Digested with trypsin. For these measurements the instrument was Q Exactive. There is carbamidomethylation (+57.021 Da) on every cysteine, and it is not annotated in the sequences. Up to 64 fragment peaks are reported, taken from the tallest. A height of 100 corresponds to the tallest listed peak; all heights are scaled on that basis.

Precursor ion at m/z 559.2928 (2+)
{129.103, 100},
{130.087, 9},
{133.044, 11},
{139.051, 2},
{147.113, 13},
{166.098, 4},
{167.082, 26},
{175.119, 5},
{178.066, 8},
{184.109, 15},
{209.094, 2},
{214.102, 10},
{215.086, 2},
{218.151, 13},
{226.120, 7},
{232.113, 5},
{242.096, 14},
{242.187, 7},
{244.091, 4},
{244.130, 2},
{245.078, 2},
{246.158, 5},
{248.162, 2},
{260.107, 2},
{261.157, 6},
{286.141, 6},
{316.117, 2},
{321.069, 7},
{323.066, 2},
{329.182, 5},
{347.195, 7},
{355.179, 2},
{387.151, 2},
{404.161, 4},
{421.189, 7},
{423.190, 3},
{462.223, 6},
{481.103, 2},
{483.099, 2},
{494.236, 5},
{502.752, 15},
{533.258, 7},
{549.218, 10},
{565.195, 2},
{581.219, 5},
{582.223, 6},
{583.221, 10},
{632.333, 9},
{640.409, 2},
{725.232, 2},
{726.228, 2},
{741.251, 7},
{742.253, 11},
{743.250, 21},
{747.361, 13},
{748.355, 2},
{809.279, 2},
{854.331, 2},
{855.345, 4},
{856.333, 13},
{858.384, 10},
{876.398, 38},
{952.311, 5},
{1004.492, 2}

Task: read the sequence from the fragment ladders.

The 2+ precursor at m/z 559.2928 corresponds to a neutral mass of 1116.571 Da.

The y series goes from the C-terminus, and its starting value is water plus a proton (19.018):
y1 147.113: +128.095 = K
y2 218.151: +71.038 = A
y3 347.195: +129.044 = E
y4 462.223: +115.028 = D
y5 533.258: +71.035 = A
y6 632.333: +99.075 = V
y7 747.361: +115.028 = D
y8 876.398: +129.037 = E
y9 1004.492: +128.094 = K
From the last y ion up to MH+: 113.09 = L/I

For the matched peptide, LKEDVADEAK, the calculated mass is 1116.566 Da. Caveat: nothing in these steps tells L from I.

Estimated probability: 99%
Identified fragments: 147.113 -> y1, 218.151 -> y2, 347.195 -> y3, 462.223 -> y4, 533.258 -> y5, 632.333 -> y6, 747.361 -> y7, 876.398 -> y8, 1004.492 -> y9, 502.752 -> y9(2+), 242.187 -> b2, 129.103 -> y1-H2O, 130.087 -> y1-NH3, 329.182 -> y3-H2O, 858.384 -> y8-H2O, 494.236 -> y9-NH3(2+), 286.141 -> int DVA, 316.117 -> int ADE, 387.151 -> int ADEA